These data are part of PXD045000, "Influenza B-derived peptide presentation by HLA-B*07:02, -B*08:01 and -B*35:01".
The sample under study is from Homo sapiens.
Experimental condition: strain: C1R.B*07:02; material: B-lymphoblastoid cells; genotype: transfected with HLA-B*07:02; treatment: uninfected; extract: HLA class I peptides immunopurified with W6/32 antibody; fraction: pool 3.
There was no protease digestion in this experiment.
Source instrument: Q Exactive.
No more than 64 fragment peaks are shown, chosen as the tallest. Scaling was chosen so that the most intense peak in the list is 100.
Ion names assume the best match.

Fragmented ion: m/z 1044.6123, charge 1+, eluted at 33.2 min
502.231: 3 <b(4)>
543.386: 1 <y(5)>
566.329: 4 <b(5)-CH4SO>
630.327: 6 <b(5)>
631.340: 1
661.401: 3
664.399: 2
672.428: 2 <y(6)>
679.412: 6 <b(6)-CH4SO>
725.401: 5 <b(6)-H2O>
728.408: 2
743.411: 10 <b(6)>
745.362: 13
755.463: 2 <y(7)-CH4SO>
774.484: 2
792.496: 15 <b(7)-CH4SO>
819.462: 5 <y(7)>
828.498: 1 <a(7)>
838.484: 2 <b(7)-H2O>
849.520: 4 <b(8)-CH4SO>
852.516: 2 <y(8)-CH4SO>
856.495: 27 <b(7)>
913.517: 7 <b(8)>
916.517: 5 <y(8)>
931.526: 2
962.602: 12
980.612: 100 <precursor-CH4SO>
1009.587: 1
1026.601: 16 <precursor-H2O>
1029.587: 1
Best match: KPM[+15.9949]EKLLGL (confident)
Modified residues: oxidation on M3
Formula: C47H85N11O13S
Calculated mass: 1043.6049 Da
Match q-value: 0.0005
Species: Homo sapiens
Stretches of unproven order: none